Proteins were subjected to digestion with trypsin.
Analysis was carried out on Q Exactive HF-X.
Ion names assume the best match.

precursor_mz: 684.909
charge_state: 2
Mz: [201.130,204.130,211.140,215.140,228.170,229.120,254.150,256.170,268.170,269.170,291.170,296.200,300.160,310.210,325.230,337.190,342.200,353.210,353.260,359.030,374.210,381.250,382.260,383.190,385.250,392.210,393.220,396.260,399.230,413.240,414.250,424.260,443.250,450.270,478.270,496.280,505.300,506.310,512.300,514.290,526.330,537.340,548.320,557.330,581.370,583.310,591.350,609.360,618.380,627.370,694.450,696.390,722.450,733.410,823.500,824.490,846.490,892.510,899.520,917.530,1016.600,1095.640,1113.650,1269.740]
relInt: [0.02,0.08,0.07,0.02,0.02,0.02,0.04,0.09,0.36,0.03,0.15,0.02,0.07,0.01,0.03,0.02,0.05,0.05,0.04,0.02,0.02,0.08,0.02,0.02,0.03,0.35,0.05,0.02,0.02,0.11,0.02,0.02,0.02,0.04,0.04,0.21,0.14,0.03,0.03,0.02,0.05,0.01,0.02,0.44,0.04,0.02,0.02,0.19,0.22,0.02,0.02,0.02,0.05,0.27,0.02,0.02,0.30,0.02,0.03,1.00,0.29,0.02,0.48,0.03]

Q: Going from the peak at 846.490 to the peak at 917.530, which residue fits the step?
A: The spacing of 71.040 matches alanine (A), whose residue mass is 71.037.

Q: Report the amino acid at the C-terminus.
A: Lysine, K.

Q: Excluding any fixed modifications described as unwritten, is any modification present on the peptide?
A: Modifications to report: none.

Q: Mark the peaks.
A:
y3	291.170
y4	392.210
y5	505.300
y6	618.380
y7	733.410
y8	846.490
y9	917.530
y10	1016.600
y11	1113.650
y11^2	557.330
y13	1269.740
b3	256.170
y4-H2O	374.210
y9-H2O	899.520
y9-H2O^2	450.270
y11-H2O	1095.640
y11-H2O^2	548.320
a3	228.170
int. IT	215.140
int. LD	229.120
int. GVP	254.150
int. LDL	342.200
int. PVAL	381.250
int. ALDL	413.240
int. DLIT	443.250
int. PVALD	496.280
int. PVALDL	609.360

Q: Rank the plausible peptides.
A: VGVPVALDLITSGK
Match probability: 0.99

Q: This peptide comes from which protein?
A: Peroxisomal bifunctional enzyme (Ehhadh, P07896), residues 142 to 155.

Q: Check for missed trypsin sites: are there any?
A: There are none.

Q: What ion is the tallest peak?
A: The ion at m/z 917.530 is y9, corresponding to the last 9 residues (ALDLITSGK), charge 1+.

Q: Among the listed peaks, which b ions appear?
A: b3.